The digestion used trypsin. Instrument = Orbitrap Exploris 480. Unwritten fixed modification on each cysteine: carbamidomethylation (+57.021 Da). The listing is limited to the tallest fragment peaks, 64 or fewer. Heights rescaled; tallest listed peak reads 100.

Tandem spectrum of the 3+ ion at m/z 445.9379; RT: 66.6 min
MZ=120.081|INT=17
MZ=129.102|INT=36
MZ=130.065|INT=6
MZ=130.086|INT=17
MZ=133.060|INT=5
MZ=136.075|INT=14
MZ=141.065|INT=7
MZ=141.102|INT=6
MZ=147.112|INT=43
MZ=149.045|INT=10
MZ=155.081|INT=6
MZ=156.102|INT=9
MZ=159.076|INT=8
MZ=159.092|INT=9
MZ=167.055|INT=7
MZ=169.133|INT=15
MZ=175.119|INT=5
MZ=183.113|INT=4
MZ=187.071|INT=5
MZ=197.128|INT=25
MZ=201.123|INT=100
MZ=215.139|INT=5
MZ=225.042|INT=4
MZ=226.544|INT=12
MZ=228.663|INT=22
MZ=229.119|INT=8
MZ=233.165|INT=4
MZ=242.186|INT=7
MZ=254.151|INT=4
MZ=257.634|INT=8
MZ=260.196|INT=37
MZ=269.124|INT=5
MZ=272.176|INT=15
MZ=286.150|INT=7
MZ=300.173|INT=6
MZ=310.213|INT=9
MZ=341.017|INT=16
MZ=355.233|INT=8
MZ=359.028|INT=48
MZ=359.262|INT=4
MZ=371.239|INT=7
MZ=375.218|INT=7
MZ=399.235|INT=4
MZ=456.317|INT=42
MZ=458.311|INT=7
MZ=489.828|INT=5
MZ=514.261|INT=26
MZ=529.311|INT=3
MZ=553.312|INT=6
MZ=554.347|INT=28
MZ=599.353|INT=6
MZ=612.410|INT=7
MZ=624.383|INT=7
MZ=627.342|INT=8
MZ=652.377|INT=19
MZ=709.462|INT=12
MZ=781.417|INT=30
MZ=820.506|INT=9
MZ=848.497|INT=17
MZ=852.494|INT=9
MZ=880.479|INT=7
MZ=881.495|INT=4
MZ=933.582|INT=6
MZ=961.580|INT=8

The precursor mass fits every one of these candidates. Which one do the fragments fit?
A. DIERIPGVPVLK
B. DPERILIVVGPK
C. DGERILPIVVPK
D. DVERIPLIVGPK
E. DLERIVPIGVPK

Choice A (DIERIPGVPVLK).

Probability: 0.99
Assigned peaks: 201.123: a2 | 147.112: y1 | 456.317: y4 | 260.196: y2 | 129.102: y1-H2O | 781.417: b7 | 554.347: y10^2+ | 514.261: b4 | 197.128: int. VP | 228.663: y4^2+ | 130.086: y1-NH3 | 169.133: int. VP-CO | 709.462: y7 | 852.494: a8 | 310.213: int. PVL | 627.342: b5 | 257.634: b4^2+ | 229.119: b2 | 355.233: y7^2+ | 242.186: y2-H2O | 286.150: int. ER | 612.410: y6 | 880.479: b8 | 599.353: a5 | 155.081: int. PG | 489.828: y9^2+ | 254.151: int. PGV | 359.262: y3 | 399.235: int. IER